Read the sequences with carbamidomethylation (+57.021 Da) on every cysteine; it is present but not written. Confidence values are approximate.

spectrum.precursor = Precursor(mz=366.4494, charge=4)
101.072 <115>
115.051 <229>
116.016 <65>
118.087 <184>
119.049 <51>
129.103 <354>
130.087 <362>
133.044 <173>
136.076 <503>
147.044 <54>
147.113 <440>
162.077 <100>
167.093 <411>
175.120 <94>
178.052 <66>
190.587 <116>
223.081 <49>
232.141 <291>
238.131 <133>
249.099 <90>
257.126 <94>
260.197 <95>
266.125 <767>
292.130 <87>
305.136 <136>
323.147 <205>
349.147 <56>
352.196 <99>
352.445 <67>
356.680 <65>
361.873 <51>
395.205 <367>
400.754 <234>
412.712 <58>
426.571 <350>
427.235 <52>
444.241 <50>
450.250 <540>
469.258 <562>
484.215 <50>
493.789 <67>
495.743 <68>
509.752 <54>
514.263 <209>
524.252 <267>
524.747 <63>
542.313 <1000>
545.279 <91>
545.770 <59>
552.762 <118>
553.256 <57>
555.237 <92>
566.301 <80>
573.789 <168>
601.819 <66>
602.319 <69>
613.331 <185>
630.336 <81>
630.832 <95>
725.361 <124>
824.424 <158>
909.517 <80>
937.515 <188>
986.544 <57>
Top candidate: not identified
Observed mass: 1461.768 Da

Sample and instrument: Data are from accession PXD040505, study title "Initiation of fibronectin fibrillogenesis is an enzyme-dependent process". Sample species: Homo sapiens. Protease for the digest: trypsin. The data were collected using HCD fragmentation.